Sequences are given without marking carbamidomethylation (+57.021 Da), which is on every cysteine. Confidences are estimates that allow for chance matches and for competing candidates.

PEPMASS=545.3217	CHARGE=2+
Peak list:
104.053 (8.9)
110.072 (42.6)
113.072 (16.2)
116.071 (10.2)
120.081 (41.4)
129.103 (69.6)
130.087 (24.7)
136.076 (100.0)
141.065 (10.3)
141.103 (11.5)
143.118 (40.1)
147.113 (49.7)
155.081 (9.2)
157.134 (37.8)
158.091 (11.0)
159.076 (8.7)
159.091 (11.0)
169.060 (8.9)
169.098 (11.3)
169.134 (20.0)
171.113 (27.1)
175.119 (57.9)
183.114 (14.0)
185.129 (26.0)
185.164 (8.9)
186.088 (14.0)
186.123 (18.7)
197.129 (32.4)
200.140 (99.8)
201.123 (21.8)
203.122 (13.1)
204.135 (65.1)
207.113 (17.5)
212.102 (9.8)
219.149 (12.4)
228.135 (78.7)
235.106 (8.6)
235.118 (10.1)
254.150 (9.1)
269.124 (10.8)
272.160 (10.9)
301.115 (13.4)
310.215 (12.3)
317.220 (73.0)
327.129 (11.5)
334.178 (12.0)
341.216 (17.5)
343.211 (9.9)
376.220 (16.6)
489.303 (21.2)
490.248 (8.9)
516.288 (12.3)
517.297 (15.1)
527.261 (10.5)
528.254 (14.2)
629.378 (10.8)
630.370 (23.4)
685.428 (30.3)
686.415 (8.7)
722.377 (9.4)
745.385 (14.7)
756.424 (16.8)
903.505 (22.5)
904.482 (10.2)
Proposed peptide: VAYAPVISAAK [near certain]
PTMs: none | Precursor mass error: +5.4 ppm | Protein match: Tubulin alpha-B chain (tba-2, P38669) | Protein positions: 270-280 | Order not shown by the fragments: V1-A2, P5-V6, S8-A10
Marked peaks:
y1+ +K	147.113
y4+ +SAA	376.220
y5+ +I	489.303
y7+ +PV	685.428
b2+ +VA	171.113
b3+ +Y	334.178
y1-H2O+	129.103
y1-NH3+	130.087
y2-H2O+	200.140
y2-NH3+	201.123
y3-NH3+	272.160
a2+	143.118
int PVI	310.215
imm(Y)	136.076

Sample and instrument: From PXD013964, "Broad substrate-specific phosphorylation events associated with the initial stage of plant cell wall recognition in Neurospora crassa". Taxon: Neurospora crassa. Sample conditions: strain: FGSC 2489; genotype: wild type; medium: Vogel's salts, pre-grown on 2% sucrose; treatment: cellobiose; dose: 0.5%; time: 2 minute. Enzymatic digestion was performed using trypsin. Recorded on Q Exactive.